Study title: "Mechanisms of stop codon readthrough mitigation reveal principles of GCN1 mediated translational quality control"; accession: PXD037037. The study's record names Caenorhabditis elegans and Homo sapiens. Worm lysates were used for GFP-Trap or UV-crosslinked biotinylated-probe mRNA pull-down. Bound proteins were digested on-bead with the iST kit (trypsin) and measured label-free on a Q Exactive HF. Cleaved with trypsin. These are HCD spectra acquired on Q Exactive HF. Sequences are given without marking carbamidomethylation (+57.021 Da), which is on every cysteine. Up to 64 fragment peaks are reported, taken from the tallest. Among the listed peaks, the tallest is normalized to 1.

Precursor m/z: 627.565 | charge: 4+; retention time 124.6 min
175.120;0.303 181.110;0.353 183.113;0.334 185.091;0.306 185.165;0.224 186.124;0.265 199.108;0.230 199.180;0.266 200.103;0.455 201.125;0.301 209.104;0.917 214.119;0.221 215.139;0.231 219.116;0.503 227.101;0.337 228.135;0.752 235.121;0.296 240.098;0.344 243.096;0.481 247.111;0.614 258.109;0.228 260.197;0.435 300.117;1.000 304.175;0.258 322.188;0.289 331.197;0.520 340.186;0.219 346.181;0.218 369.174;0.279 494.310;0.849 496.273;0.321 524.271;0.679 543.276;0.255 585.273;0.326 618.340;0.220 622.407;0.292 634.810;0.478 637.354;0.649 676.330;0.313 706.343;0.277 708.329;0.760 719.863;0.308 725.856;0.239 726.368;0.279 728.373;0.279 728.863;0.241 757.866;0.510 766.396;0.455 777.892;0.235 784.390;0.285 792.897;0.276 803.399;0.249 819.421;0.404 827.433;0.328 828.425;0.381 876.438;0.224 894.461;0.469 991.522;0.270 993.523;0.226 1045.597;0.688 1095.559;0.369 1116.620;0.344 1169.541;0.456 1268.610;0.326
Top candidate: SPPELIEQVVM(ox)VDDDSDKPHLK, probability 0.99
Modified residues: oxidation on M11
Formula: C108H175N27O39S
Calculated mass: 2506.2261 Da
Explained intensity: 36%
Bonds covered: 12 of 21
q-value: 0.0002
Source protein: Probable N-acetylgalactosaminyltransferase 7 (gly-7, O61397)
Protein positions: 183-204
Precursor neutral mass: 2506.231 Da
What each peak is:
* 185.091 = b2
* 260.197 = y2
* 340.186 = int(PEL)
* 346.181 = int(VVM(ox))
* 494.310 = y4
* 496.273 = a5
* 524.271 = b5
* 585.273 = y10^2
* 622.407 = y5
* 634.810 = y11^2
* 637.354 = b6
* 676.330 = y12-CH4SO^2
* 708.329 = y12^2
* 725.856 = y13-CH4SO^2
* 757.866 = y13^2
* 766.396 = b7
* 876.438 = b8-H2O
* 894.461 = b8
* 993.523 = b9
* 1169.541 = y10
* 1268.610 = y11